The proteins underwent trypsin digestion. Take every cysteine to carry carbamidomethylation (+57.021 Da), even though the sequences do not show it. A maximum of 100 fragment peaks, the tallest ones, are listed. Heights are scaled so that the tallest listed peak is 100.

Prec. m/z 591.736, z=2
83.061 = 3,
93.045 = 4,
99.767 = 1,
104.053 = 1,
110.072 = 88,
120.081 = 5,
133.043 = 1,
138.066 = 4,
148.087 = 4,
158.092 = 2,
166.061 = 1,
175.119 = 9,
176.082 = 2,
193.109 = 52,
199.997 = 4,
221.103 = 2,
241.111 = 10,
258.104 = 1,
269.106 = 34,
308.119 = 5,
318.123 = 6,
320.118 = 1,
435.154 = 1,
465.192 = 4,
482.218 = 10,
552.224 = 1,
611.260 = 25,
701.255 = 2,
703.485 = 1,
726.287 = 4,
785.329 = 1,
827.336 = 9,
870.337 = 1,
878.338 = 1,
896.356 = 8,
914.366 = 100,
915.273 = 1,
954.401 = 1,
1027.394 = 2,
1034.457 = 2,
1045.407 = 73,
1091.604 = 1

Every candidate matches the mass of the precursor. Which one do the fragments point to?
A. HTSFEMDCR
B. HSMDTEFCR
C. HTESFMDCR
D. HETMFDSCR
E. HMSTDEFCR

Choice E (HMSTDEFCR). b and y ion matches: 2 for A, 6 for B, 2 for C, 3 for D and 9 for E.

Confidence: 99%
Ions assigned:
175.12  y1
482.22  y3
611.26  y4
726.29  y5
827.34  y6
914.37  y7
1045.41  y8
269.11  b2
701.26  b6
158.09  y1-NH3
318.12  y2-NH3
465.19  y3-NH3
896.36  y7-H2O
1027.39  y8-H2O
241.11  a2
435.15  internal MSTD
104.05  Imm-M
110.07  Imm-H
120.08  Imm-F
133.04  Imm-C(cam)